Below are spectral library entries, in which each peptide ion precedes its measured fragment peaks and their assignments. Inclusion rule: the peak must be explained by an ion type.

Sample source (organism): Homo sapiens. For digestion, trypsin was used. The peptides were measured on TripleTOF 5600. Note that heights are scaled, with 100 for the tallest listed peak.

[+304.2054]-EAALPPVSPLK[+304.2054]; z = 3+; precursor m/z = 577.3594
Ion at 689.409, int. 100 b4
Ion at 451.318, int. 75 y1
Ion at 505.294, int. 45 b2
Ion at 1041.658, int. 37 y7
Ion at 661.446, int. 32 y3
Ion at 434.259, int. 26 b1
Ion at 564.399, int. 19 y2
Ion at 294.181, int. 15 int(PPV)
Ion at 284.159, int. 12 int(PVS)
Ion at 548.324, int. 11 a3
Ion at 331.237, int. 11 y3++
Ion at 944.608, int. 9 y6
Ion at 748.478, int. 9 y4
Ion at 305.212, int. 9 tag ion
ID confidence: very high, 99%

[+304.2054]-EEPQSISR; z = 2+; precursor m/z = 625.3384
Ion at 1249.666, int. 100 p
Ion at 687.379, int. 15 y6
Ion at 434.253, int. 9 b1
Ion at 563.296, int. 8 b2
Ion at 816.420, int. 6 y7
Ion at 175.118, int. 5 y1
Ion at 262.150, int. 4 y2
Ion at 158.093, int. 3 y1-NH3
Ion at 616.336, int. 2 p-H2O++
Ion at 798.407, int. 2 y7-H2O
ID confidence: very high, 99%

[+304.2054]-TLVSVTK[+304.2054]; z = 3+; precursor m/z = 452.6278
Ion at 552.363, int. 100 y2
Ion at 519.344, int. 90 b2
Ion at 406.257, int. 62 b1
Ion at 687.432, int. 45 b4-H2O
Ion at 501.335, int. 27 b2-H2O
Ion at 618.413, int. 26 b3
Ion at 491.353, int. 22 a2
Ion at 305.211, int. 15 tag ion
Ion at 738.464, int. 13 y4
Ion at 705.440, int. 12 b4
Ion at 590.409, int. 7 a3
Ion at 651.429, int. 6 y3
ID confidence: very high, 99%